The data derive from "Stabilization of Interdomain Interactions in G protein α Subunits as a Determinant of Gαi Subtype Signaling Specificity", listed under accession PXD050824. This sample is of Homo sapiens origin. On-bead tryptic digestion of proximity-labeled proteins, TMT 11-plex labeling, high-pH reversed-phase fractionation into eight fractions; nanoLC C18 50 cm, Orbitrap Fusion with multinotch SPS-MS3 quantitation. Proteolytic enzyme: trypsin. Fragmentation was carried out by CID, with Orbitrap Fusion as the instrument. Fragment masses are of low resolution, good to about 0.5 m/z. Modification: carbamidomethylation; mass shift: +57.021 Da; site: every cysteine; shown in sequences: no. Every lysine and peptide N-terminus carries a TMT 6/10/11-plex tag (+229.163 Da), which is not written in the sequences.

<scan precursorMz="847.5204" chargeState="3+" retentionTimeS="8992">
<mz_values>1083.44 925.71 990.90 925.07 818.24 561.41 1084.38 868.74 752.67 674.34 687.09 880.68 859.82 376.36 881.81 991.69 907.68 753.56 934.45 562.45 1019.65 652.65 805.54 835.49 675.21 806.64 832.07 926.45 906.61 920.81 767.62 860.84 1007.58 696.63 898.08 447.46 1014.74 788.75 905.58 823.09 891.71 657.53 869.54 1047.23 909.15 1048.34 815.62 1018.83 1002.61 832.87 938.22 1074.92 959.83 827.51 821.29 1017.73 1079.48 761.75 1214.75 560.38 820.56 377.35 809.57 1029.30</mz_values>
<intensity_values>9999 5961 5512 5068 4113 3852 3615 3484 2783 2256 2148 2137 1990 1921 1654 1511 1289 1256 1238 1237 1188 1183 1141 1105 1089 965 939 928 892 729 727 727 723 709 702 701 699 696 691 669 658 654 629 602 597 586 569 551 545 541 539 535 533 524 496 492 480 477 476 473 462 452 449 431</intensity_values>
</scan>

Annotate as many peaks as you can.
y1 376.36; y2 447.46; y3 561.41; y4 674.34; y5 805.54; y6 906.61; y7 1019.65; b5 767.62; b6 880.68; b14(2+) 818.24; b15(2+) 868.74; b16(2+) 934.45; b17(2+) 990.90; b19(2+) 1083.44; y4-17 657.53; y7-17 1002.61; b13-18(2+) 752.67; b15-18(2+) 859.82; b16-18(2+) 925.07; b11-18(2+) or y10-17(2+) 652.65; y1 13C 377.35; y3 13C 562.45; y4 13C 675.21

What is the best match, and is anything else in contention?
TPIIIIPAATTSLITMLNAK 99%

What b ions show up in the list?
b5, b6, b14, b15, b16, b17 and b19.

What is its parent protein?
Parafibromin (CDC73, Q6P1J9), residues 359 to 378.